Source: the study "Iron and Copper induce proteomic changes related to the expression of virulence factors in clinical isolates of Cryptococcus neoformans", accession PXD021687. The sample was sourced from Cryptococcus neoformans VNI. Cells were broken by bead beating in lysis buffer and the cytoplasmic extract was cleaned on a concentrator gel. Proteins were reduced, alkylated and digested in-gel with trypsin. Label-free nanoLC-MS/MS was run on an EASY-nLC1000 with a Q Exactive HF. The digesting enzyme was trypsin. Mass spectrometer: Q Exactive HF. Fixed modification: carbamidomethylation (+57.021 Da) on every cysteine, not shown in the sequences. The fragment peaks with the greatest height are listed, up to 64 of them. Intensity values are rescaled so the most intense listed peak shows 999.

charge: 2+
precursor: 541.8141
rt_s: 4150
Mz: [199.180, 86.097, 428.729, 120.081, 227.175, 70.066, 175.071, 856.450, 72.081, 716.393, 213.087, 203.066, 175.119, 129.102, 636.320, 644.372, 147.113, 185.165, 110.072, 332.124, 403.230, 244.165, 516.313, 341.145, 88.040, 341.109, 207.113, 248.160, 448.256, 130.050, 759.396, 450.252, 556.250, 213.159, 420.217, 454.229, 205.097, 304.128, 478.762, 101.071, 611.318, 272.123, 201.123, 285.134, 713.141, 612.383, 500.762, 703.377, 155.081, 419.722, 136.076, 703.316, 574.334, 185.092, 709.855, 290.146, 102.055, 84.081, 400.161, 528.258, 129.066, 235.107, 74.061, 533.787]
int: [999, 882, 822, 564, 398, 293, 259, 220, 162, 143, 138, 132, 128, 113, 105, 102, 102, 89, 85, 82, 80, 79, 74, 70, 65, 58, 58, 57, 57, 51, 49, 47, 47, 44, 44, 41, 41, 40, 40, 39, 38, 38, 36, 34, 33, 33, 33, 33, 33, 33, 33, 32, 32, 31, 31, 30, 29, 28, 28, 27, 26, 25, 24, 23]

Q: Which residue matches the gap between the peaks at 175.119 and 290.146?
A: The separation is 115.027, consistent with aspartate (D) at residue mass 115.027.

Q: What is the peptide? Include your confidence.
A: IIPDQIIDR, 99%

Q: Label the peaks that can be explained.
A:
* 199.180 = a2
* 86.097 = Imm-L/I
* 428.729 = y7^2
* 227.175 = b2
* 70.066 = Imm-P
* 856.450 = y7
* 213.087 = int(PD)
* 175.119 = y1
* 644.372 = y5
* 403.230 = y3
* 516.313 = y4
* 341.145 = int(PDQ)
* 88.040 = Imm-D
* 759.396 = y6
* 420.217 = y7-NH3^2
* 454.229 = int(IPDQ)
* 101.071 = Imm-Q
* 419.722 = y7-H2O^2
* 185.092 = int(PD-CO)
* 290.146 = y2

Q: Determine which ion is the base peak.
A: The ion at m/z 199.180 is a2, corresponding to the first 2 residues (II), charge 1+, minus CO.

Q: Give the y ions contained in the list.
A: y1, y2, y3, y4, y5, y6 and y7.